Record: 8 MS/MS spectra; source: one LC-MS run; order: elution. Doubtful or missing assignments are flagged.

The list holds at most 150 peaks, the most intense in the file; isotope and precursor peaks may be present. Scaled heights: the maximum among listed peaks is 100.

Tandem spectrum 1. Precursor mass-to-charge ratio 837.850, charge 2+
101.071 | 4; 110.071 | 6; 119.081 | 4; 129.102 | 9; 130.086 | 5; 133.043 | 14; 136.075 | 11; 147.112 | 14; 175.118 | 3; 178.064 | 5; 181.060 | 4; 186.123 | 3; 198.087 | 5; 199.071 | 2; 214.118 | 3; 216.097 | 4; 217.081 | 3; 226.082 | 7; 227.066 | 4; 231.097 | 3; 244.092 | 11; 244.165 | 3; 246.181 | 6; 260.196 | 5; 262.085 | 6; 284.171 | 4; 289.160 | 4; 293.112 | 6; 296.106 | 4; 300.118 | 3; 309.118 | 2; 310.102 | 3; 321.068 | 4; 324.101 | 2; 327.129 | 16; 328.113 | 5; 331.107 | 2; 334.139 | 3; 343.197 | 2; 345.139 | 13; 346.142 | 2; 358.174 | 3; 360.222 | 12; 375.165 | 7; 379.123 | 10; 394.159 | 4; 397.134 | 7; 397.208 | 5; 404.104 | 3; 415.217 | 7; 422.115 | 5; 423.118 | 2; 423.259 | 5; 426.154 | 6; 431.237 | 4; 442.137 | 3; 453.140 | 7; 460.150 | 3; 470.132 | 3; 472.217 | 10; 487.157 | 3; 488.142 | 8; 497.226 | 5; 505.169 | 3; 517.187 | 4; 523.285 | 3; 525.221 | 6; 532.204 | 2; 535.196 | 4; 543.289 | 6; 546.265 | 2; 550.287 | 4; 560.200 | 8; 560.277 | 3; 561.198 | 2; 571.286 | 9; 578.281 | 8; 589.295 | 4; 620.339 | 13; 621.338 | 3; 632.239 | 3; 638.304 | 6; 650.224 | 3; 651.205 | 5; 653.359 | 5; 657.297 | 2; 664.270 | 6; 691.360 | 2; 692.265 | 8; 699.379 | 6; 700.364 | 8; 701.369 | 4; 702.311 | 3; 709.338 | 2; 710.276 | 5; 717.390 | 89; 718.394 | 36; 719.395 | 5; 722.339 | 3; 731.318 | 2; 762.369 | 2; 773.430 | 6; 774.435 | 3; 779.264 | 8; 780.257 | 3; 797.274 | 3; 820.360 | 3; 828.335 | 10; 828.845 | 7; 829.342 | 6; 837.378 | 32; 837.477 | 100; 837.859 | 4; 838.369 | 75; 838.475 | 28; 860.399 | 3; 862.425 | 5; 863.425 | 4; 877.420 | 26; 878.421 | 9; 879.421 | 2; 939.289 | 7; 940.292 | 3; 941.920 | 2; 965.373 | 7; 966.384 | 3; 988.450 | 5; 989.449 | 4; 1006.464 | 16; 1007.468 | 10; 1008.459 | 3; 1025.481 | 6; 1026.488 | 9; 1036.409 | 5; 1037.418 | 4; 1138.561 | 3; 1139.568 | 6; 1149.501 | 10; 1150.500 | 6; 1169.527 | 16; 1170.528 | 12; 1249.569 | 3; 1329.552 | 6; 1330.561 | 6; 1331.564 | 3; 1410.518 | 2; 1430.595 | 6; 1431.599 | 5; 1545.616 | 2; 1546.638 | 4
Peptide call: QDTC(cam)YEC(cam)PPYNVK isolated at M+1
Confidence in the match: almost certain
Neutral mass: 1673.685 Da (M+1 peak)
Peak assignments:
101.07 a1
129.10 y1-H2O
130.09 y1-NH3
133.04 imm. C(cam)
136.08 imm. Y
147.11 y1
186.12 int(NV-CO)
199.07 int(DT-H2O)
214.12 int(NV)
216.10 a2
217.08 int(DT)
226.08 b2-H2O
227.07 b2-NH3
244.09 b2
246.18 y2
262.09 int(TC(cam))
293.11 int(YE)
296.11 int(C(cam)Y-CO)
324.10 int(C(cam)Y)
327.13 b3-H2O
328.11 b3-NH3
343.20 y3-NH3
345.14 b3
346.14 b3 iso1
358.17 int(PPY)
360.22 y3
375.17 int(PYN)
453.14 int(C(cam)YE)
472.22 int(PPYN)
487.16 b4-H2O
488.14 b4-NH3
505.17 b4
523.29 y4
571.29 int(PPYNV)
620.34 y5
621.34 y5 iso1
650.22 b5-H2O
651.21 b5-NH3
700.36 y6-NH3
701.37 y6-NH3 iso1
717.39 y6
718.39 y6 iso1
719.40 y6 iso2
779.26 b6-H2O
797.27 b6
828.34 prec-H2O++
860.40 y7-NH3
877.42 y7
878.42 y7 iso1
879.42 y7 iso2
939.29 b7-H2O
940.29 b7-H2O iso1
988.45 y8-H2O
989.45 y8-H2O iso1
1006.46 y8
1007.47 y8 iso1
1169.53 y9
1170.53 y9 iso1
1329.55 y10
1330.56 y10 iso1
1331.56 y10 iso2
1430.60 y11
1431.60 y11 iso1
1545.62 y12

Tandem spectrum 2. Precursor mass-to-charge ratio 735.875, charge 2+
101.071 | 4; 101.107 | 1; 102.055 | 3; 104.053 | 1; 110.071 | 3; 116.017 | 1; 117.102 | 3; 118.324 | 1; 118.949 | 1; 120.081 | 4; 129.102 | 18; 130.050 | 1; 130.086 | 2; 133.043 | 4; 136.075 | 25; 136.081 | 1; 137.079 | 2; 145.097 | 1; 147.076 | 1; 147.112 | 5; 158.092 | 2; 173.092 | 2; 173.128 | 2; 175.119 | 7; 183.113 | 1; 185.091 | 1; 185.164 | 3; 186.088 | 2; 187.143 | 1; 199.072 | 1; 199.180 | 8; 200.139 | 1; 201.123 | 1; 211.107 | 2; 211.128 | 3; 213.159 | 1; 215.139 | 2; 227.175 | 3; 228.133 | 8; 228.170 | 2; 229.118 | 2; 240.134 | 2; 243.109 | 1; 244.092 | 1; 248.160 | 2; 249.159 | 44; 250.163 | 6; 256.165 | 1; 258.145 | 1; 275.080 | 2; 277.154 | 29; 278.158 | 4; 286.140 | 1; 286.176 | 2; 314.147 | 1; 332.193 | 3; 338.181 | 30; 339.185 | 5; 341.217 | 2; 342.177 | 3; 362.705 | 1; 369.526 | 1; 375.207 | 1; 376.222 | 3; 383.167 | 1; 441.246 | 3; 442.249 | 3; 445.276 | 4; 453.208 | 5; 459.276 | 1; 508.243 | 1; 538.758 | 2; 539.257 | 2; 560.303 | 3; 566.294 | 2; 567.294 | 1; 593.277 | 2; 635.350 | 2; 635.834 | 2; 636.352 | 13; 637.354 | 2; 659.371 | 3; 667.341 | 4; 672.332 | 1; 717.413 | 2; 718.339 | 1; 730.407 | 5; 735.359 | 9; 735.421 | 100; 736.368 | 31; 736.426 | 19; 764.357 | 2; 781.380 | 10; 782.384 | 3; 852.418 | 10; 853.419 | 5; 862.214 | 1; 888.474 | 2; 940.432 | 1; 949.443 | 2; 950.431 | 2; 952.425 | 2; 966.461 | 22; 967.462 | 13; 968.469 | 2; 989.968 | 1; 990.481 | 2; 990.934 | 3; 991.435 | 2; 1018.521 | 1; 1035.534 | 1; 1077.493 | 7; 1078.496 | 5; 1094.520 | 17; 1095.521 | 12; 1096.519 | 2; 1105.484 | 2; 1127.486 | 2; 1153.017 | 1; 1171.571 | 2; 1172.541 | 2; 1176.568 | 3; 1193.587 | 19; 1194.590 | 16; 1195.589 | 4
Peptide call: YIVQNANTLDYR isolated at M+1
Confidence in the match: almost certain
Neutral mass: 1469.735 Da (M+1 peak)
Peak assignments:
101.07 imm. Q
136.08 imm. Y
137.08 imm. Y iso1
158.09 y1-NH3
175.12 y1
185.16 int(IV-CO)
186.09 int(NA)
187.14 int(TL-CO)
200.14 int(VQ-CO)
201.12 int(LD-CO)
213.16 int(IV)
215.14 int(TL)
228.13 int(VQ)
229.12 int(LD)
243.11 int(QN)
249.16 a2
250.16 a2 iso1
277.15 b2
278.16 b2 iso1
314.15 int(QNA)
338.18 y2
339.19 y2 iso1
341.22 int(IVQ)
342.18 int(VQN)
376.22 b3
453.21 y3
538.76 y9-H2O++
539.26 y9-H2O++ iso1
566.29 y4
567.29 y4 iso1
667.34 y5
672.33 b6-NH3
764.36 y6-NH3
781.38 y6
782.38 y6 iso1
852.42 y7
853.42 y7 iso1
949.44 y8-NH3
966.46 y8
967.46 y8 iso1
968.47 y8 iso2
1077.49 y9-NH3
1078.50 y9-NH3 iso1
1094.52 y9
1095.52 y9 iso1
1096.52 y9 iso2
1176.57 y10-NH3
1193.59 y10
1194.59 y10 iso1
1195.59 y10 iso2

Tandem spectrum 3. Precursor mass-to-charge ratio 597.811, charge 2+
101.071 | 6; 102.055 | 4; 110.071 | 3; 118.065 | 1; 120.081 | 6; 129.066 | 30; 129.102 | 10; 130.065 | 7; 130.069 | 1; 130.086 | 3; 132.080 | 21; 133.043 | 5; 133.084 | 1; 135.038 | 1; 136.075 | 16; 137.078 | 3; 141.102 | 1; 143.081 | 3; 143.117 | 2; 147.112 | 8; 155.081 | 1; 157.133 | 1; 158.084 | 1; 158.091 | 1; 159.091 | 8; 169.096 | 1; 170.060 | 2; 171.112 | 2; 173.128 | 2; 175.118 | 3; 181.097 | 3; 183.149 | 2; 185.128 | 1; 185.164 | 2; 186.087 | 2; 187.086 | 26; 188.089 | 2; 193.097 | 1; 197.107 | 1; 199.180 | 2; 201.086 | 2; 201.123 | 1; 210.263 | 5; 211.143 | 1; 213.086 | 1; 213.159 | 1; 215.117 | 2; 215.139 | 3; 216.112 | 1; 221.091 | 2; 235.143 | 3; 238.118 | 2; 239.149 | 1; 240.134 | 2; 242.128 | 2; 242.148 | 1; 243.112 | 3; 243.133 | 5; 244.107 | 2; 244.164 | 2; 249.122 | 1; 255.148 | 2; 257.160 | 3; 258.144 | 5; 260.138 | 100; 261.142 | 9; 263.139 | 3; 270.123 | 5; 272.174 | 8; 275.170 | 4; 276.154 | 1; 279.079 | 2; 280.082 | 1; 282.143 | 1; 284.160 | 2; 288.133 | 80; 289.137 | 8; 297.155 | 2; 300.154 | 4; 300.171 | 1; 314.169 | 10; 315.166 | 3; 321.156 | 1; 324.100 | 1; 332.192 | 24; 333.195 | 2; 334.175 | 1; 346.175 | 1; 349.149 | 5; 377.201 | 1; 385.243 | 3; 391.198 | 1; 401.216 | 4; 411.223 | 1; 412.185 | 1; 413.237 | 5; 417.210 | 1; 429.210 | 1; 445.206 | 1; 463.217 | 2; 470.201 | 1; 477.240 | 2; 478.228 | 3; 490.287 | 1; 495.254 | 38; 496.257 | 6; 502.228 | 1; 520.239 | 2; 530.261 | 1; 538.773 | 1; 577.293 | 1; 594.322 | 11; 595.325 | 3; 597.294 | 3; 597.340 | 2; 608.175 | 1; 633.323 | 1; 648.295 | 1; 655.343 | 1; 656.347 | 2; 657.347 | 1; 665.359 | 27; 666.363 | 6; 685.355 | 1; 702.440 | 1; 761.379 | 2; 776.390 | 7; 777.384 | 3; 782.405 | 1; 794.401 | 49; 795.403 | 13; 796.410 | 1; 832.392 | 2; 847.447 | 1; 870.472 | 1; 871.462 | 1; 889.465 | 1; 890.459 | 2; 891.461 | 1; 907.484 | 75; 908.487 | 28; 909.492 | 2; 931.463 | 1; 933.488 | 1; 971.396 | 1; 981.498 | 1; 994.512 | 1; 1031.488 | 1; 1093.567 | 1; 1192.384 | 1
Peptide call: none found
Neutral mass: 1193.607 Da

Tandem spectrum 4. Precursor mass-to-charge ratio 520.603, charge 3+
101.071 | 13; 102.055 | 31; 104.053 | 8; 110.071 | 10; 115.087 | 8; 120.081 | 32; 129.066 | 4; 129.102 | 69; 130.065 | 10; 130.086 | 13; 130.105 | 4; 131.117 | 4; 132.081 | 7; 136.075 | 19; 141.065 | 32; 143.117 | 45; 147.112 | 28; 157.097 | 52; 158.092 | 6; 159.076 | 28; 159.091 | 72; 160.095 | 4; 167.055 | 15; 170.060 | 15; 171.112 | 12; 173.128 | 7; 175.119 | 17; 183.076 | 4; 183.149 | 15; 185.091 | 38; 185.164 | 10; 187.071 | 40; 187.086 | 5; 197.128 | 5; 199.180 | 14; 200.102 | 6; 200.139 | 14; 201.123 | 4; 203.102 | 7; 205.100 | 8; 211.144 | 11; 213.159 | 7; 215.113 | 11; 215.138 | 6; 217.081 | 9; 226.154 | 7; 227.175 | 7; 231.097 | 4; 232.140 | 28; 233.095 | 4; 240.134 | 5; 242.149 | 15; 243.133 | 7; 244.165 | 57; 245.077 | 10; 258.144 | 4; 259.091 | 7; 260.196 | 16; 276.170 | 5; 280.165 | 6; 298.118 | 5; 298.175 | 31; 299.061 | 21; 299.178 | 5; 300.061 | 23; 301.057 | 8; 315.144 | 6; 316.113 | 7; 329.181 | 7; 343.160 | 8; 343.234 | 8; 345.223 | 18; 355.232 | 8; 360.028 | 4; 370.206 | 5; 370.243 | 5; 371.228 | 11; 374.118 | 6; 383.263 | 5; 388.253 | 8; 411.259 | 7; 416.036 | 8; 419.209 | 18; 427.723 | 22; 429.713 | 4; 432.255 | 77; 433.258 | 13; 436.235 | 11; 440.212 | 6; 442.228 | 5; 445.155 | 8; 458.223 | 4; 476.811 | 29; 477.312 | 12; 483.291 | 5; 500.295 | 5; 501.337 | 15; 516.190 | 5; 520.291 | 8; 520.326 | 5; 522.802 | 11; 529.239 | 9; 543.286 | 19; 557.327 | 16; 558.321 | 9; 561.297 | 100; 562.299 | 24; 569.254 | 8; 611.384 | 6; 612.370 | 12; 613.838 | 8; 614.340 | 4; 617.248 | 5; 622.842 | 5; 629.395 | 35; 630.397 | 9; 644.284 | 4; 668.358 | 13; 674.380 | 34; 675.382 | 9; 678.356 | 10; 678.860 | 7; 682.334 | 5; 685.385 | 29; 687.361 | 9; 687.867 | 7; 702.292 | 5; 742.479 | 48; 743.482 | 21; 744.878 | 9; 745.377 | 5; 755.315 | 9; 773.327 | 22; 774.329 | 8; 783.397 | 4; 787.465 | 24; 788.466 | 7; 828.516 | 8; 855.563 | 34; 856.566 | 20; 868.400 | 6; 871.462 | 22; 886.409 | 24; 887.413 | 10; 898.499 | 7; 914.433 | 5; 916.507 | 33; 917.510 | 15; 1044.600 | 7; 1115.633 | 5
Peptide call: none found
Neutral mass: 1558.787 Da

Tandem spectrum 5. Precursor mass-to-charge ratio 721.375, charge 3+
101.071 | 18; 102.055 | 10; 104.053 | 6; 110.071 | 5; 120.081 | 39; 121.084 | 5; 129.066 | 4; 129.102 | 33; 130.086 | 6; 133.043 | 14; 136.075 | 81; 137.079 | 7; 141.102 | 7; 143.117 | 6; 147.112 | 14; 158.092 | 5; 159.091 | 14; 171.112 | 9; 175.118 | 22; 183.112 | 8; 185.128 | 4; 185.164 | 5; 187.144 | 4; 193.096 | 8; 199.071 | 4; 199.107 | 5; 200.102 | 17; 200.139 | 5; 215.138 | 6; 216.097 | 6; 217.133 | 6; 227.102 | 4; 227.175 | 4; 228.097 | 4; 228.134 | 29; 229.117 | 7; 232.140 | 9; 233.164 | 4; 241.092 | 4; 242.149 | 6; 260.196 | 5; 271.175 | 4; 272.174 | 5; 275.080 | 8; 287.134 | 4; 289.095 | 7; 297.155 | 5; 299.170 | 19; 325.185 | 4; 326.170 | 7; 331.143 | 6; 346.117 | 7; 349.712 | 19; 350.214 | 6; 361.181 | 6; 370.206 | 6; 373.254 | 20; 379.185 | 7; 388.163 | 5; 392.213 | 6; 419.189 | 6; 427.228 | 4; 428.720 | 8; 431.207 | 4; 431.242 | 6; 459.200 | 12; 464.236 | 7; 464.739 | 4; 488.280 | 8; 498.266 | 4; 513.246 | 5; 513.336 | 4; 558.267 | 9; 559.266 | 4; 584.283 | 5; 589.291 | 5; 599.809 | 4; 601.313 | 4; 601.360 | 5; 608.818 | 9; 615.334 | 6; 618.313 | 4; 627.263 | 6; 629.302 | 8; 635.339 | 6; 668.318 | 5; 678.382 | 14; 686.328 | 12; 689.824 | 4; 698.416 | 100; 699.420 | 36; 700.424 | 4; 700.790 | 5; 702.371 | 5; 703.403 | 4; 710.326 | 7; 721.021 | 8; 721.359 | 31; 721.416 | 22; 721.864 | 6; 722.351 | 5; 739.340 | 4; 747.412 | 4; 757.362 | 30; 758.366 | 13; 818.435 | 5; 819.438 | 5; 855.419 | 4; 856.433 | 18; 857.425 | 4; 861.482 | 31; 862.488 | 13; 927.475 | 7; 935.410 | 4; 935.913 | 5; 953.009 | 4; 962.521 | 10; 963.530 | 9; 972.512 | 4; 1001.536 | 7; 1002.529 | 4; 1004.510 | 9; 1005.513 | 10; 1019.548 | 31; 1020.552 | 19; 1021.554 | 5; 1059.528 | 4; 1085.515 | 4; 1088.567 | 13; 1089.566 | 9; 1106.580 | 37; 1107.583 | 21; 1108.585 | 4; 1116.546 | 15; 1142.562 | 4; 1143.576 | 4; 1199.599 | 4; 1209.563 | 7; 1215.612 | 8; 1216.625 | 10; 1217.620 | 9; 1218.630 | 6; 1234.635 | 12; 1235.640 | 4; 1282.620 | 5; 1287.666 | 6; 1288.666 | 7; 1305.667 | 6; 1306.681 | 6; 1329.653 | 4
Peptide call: LGC(cam)GAVAGAVAQSGTYPLDVVR isolated at M+1
Confidence in the match: almost certain
Neutral mass: 2161.103 Da (M+1 peak)
Peak assignments:
101.07 imm. Q
129.07 int(GA)
133.04 imm. C(cam)
136.08 imm. Y
137.08 imm. Y iso1
143.12 a2
158.09 y1-NH3
171.11 b2
175.12 y1
200.10 int(AQ)
216.10 int(QS)
228.13 int(GAV)
229.12 int(LD)
242.15 int(AVA)
275.08 int(GC(cam)G)
287.13 int(AQS)
289.10 int(C(cam)GA)
299.17 int(VAQ)
326.17 int(PLD)
331.14 b3
346.12 int(GC(cam)GA)
349.71 y6++
350.21 y6++ iso1
370.21 int(AVAQ)
373.25 y3
388.16 b4
419.19 int(GTYP)
431.21 a5
431.24 y7++
459.20 b5
488.28 y4
558.27 b6
559.27 b6 iso1
601.31 a7
601.36 y5
608.82 y11-H2O++
629.30 b7
668.32 b8-H2O
686.33 b8
698.42 y6
699.42 y6 iso1
700.42 y6 iso2
757.36 b9
758.37 b9 iso1
856.43 b10
861.48 y7
862.49 y7 iso1
927.48 b11
962.52 y8
963.53 y8 iso1
1001.54 y9-H2O
1019.55 y9
1020.55 y9 iso1
1021.55 y9 iso2
1088.57 y10-H2O
1089.57 y10-H2O iso1
1106.58 y10
1107.58 y10 iso1
1108.59 y10 iso2
1142.56 b13
1216.63 y11-H2O
1217.62 y11-H2O iso1
1218.63 y11-H2O iso2
1234.64 y11
1235.64 y11 iso1
1282.62 b15-H2O
1287.67 y12-H2O
1288.67 y12-H2O iso1
1305.67 y12
1306.68 y12 iso1

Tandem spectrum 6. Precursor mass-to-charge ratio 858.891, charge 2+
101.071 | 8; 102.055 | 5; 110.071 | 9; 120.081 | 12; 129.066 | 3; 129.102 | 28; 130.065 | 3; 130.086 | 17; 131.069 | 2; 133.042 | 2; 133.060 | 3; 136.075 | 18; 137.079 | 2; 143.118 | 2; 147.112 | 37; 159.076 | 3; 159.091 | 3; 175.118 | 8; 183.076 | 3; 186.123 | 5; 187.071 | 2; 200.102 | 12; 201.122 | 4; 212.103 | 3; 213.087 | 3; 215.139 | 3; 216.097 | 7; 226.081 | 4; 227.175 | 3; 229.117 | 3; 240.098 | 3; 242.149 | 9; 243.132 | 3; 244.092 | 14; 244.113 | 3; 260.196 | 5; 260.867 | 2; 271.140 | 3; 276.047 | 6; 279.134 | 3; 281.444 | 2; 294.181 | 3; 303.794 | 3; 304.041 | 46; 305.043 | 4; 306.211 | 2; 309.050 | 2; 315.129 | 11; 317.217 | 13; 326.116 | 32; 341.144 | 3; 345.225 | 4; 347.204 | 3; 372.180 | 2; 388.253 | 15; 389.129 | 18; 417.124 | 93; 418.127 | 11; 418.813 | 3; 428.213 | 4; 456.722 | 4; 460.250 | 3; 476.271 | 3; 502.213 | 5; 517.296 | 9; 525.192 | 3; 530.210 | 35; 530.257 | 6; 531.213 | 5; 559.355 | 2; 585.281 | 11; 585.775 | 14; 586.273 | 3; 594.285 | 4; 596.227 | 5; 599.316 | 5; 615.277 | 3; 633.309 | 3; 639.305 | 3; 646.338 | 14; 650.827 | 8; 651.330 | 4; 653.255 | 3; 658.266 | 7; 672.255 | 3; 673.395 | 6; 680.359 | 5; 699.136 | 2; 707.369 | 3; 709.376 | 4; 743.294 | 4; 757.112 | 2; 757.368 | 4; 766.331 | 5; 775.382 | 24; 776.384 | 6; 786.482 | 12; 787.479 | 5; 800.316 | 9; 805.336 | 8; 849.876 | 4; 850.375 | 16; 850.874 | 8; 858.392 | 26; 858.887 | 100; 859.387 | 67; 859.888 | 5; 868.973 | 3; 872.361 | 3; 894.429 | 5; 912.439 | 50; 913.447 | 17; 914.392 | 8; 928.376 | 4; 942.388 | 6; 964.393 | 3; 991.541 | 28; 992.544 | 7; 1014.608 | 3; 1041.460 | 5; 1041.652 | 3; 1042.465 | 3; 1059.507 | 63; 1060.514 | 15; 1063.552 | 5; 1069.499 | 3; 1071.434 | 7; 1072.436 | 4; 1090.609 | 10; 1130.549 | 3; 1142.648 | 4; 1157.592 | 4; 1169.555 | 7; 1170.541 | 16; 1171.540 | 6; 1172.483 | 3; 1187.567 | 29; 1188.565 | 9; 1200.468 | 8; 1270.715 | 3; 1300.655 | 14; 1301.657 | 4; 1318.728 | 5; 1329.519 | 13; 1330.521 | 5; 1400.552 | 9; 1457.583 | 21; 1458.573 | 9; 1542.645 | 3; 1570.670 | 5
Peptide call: C(pyrocam)C(cam)LLQFHEEEAGLK
Confidence in the match: highly likely
Neutral mass: 1715.767 Da
Peak assignments:
101.07 imm. Q
102.06 imm. E
110.07 imm. H
120.08 imm. F
129.07 int(AG)
129.10 y1-H2O
130.09 y1-NH3
133.04 imm. C(cam)
147.11 y1
227.18 int(LL)
242.15 int(LQ)
260.20 y2
276.05 a2
304.04 b2
305.04 b2 iso1
317.22 y3
388.25 y4
389.13 a3
417.12 b3
418.13 b3 iso1
456.72 y8++
502.21 a4
517.30 y5
525.19 int(HEEE)
530.21 b4
530.26 y9++
531.21 b4 iso1
585.28 y10-H2O++
585.78 y10-NH3++
586.27 y10-NH3++ iso1
594.29 y10++
646.34 y6
650.83 y11++
651.33 y11++ iso1
658.27 b5
707.37 y12++
757.37 y7-H2O
775.38 y7
776.38 y7 iso1
805.34 b6
849.88 prec-H2O++
850.38 prec-NH3++
850.87 prec-NH3++ iso1
858.89 prec++
859.39 prec++ iso1
859.89 prec++ iso2
894.43 y8-H2O
912.44 y8
913.45 y8 iso1
914.39 a7
942.39 b7
1059.51 y9
1060.51 y9 iso1
1071.43 b8
1072.44 b8 iso1
1169.56 y10-H2O
1170.54 y10-NH3
1171.54 y10-NH3 iso1
1172.48 a9
1187.57 y10
1188.57 y10 iso1
1200.47 b9
1300.66 y11
1301.66 y11 iso1
1329.52 b10
1330.52 b10 iso1
1400.55 b11
1457.58 b12
1570.67 b13

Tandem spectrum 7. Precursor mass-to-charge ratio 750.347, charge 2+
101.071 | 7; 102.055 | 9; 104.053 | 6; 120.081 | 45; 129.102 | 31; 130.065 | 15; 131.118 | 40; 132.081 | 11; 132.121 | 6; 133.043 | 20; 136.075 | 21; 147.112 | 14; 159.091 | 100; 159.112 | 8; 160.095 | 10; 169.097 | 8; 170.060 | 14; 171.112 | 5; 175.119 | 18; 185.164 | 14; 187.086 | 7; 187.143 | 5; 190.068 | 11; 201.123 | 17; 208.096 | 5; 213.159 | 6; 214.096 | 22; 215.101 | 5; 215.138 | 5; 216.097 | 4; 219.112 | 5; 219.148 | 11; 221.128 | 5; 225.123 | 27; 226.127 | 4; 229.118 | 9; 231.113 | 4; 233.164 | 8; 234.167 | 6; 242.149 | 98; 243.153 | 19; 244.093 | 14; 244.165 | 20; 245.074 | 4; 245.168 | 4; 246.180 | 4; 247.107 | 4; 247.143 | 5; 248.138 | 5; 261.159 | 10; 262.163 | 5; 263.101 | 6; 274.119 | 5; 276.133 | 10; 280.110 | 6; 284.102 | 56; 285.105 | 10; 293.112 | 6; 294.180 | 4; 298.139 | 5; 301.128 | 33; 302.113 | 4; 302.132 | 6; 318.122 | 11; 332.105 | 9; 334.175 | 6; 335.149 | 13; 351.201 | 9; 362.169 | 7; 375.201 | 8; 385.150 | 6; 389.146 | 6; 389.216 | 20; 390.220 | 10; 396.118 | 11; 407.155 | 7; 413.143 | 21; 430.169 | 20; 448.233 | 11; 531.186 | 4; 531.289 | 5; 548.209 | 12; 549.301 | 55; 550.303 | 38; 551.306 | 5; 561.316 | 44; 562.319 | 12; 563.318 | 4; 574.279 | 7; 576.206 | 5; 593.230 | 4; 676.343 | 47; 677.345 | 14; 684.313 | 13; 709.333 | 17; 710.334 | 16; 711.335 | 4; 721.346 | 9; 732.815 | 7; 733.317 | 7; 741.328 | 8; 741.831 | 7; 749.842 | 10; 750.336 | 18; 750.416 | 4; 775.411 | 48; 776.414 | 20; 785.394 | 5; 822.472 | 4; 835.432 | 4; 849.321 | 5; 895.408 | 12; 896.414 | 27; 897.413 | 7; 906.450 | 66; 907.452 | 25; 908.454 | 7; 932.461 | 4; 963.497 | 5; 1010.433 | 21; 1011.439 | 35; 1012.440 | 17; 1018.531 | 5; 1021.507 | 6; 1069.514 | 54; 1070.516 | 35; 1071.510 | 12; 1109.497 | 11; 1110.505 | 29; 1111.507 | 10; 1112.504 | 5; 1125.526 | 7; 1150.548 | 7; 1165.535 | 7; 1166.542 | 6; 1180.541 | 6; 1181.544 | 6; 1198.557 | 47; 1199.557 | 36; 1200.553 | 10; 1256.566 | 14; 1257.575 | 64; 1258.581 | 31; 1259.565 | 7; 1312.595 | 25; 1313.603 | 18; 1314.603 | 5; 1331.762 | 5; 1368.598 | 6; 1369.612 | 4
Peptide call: WNEYMVDLIC(cam)R isolated at M+1
Confidence in the match: almost certain
Neutral mass: 1498.679 Da (M+1 peak)
Peak assignments:
102.06 imm. E
104.05 imm. M
133.04 imm. C(cam)
136.08 imm. Y
159.09 imm. W
160.10 imm. W iso1
175.12 y1
284.10 b2-NH3
285.11 b2-NH3 iso1
301.13 b2
302.13 b2 iso1
318.12 y2-NH3
335.15 y2
389.15 int(NEY-H2O)
407.16 int(NEY)
413.14 b3-NH3
430.17 b3
448.23 y3
561.32 y4
562.32 y4 iso1
563.32 y4 iso2
576.21 b4-NH3
593.23 b4
676.34 y5
677.35 y5 iso1
741.33 prec-NH3++
741.83 prec-NH3++ iso1
749.84 prec++
775.41 y6
776.41 y6 iso1
906.45 y7
907.45 y7 iso1
908.45 y7 iso2
1069.51 y8
1070.52 y8 iso1
1071.51 y8 iso2
1180.54 y9-H2O
1181.54 y9-H2O iso1
1198.56 y9
1199.56 y9 iso1
1200.55 y9 iso2
1312.60 y10
1313.60 y10 iso1
1314.60 y10 iso2

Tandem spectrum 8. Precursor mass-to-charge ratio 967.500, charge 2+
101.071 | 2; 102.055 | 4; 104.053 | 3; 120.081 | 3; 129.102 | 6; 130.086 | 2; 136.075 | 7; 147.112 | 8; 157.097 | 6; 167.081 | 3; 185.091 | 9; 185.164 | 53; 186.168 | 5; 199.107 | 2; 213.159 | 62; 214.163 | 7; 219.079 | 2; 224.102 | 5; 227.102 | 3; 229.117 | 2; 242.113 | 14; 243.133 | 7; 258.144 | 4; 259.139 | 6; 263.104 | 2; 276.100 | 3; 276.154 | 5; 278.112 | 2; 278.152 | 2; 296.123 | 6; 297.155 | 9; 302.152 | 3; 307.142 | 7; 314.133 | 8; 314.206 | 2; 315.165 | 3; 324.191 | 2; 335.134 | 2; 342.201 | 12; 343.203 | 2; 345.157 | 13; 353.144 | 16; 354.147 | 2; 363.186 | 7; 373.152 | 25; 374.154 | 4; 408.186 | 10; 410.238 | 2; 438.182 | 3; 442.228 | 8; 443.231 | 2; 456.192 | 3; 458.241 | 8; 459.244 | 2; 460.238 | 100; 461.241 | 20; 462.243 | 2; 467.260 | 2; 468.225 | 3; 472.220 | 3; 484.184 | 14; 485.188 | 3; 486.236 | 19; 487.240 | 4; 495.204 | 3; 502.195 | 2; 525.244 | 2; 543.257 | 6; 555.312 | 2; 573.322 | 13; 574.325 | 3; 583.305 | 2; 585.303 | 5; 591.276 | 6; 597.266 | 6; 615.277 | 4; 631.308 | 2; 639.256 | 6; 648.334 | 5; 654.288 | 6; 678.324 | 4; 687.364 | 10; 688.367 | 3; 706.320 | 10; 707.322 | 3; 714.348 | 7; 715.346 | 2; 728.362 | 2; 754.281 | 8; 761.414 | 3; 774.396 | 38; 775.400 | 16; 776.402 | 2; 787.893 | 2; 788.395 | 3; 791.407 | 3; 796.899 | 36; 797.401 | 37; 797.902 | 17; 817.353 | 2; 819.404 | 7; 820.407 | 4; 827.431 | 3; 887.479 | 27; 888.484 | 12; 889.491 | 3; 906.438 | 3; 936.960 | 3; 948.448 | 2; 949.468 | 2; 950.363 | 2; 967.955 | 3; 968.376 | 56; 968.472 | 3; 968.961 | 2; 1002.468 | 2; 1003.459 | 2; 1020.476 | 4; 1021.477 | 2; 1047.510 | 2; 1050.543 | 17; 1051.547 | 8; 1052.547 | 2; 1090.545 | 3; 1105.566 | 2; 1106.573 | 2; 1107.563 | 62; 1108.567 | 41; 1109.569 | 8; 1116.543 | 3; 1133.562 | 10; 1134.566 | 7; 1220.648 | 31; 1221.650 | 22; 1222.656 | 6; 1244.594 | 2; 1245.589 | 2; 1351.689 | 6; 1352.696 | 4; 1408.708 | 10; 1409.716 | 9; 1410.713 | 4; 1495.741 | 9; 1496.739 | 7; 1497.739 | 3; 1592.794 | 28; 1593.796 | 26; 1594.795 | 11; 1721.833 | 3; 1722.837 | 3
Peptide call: no peptide assigned
Neutral mass: 1932.985 Da

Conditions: The sample originates from Actinia fragacea. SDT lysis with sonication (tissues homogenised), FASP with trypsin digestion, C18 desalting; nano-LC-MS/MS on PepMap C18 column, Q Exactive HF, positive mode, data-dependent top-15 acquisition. The protease used was trypsin. The mass spectrometer was Q Exactive HF.